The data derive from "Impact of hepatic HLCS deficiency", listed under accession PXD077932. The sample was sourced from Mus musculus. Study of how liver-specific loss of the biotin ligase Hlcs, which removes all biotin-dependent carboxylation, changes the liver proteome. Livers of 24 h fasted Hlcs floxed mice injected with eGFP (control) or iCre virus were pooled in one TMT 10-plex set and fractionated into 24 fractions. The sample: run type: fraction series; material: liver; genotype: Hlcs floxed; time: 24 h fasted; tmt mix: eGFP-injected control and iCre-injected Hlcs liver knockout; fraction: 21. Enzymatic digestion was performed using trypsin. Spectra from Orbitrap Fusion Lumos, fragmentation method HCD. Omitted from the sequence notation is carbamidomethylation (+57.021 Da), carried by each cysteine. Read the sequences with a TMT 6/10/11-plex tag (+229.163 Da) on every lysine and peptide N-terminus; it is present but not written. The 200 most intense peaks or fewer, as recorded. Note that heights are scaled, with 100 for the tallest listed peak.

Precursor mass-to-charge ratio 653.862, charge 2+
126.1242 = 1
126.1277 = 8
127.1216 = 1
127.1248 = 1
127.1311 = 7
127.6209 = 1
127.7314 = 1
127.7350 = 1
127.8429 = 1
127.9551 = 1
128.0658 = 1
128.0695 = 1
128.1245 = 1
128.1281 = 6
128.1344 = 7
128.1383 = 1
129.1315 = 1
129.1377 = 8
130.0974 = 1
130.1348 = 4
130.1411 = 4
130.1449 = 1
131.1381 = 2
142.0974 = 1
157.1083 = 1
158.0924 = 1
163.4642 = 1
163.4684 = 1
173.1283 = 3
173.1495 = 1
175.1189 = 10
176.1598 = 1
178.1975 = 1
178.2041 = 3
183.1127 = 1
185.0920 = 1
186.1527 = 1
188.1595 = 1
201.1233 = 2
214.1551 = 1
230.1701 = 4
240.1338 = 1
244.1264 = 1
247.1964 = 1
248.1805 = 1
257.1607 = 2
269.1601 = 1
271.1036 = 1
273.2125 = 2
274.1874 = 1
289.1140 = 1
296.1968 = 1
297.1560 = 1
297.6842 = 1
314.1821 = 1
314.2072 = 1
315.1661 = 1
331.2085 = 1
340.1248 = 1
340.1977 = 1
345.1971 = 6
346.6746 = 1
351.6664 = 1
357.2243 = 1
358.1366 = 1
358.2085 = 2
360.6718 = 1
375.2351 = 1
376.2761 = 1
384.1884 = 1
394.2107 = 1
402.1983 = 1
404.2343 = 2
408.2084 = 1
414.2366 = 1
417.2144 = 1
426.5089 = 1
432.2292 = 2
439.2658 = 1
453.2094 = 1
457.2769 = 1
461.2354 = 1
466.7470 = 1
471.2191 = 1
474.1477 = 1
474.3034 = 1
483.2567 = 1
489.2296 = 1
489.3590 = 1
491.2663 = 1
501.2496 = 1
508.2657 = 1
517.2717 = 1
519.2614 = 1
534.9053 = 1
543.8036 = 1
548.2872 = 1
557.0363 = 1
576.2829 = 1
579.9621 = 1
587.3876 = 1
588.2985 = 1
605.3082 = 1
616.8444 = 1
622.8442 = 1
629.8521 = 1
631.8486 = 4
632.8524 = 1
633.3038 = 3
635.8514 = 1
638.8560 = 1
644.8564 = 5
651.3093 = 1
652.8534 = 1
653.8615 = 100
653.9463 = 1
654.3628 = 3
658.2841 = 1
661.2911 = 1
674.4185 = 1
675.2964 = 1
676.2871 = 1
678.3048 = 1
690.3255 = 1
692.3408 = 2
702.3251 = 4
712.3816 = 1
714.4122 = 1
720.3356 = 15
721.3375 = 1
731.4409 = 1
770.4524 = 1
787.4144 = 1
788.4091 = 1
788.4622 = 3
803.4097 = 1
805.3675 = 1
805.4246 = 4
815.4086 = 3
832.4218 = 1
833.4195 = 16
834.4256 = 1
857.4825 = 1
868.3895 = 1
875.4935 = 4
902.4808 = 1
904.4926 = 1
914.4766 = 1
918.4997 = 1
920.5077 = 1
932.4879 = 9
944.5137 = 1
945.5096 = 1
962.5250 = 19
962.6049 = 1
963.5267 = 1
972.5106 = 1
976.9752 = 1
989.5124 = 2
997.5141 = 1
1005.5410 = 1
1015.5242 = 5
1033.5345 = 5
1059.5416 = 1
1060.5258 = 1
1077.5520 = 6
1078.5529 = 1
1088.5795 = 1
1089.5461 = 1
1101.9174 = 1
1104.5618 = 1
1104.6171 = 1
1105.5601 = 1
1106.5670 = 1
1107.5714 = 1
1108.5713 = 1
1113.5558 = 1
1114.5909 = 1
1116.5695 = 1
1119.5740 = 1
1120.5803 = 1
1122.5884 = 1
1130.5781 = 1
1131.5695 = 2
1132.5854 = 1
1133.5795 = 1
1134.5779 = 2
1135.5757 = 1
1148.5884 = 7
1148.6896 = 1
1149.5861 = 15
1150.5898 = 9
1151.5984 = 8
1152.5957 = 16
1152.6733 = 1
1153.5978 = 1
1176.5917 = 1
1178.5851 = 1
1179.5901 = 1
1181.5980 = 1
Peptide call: DSSGGSLVTVR, probability 99%
Modified residues: only the fixed ones
Molecular formula: C51[13C]4H96N15[15N]O20
Monoisotopic mass: 1305.7091 Da
Share of listed intensity explained: 72%
Bonds covered: 10 of 10
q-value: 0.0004
Order not shown by the fragments: none
Identified fragments:
reporter	126.12
reporter	126.13
reporter	127.12
reporter	127.12
reporter	127.13
reporter	128.12
reporter	128.13
reporter	128.13
reporter	128.14
reporter	129.13
reporter	129.14
reporter	130.13
reporter	130.14
reporter	130.14
reporter	131.14
y1-H2O	157.11
y1-NH3	158.09
int SL-CO	173.13
y1	175.12
int SL-H2O	183.11
int SL	201.12
intact tag	230.17
y2-NH3	257.16
y2	274.19
int SSGG	289.11
int LVT-H2O	296.20
int LVT	314.21
int GGSL	315.17
b1	345.20
y3-H2O	357.22
y3-NH3	358.21
y3	375.24
a2	404.23
b2	432.23
y4-NH3	457.28
y4	474.30
a3	491.27
b3-H2O	501.25
b3	519.26
a4	548.29
b4	576.28
y5	587.39
a5	605.31
b5	633.30
precursor-H2O(2+)	644.86
precursor(2+)	653.86
precursor(2+) 13C	654.36
y6	674.42
a6	692.34
b6-H2O	702.33
y7-NH3	714.41
b6	720.34
b6 13C	721.34
y7	731.44
y8-H2O	770.45
y8	788.46
a7	805.42
b7-H2O	815.41
b7	833.42
b7 13C	834.43
y9-H2O	857.48
y9	875.49
a8	904.49
b8-H2O	914.48
b8	932.49
y10-H2O	944.51
y10-H2O 13C	945.51
y10	962.53
y10 13C	963.53
a9	1005.54
b9-H2O	1015.52
b9	1033.53
b10-H2O	1114.59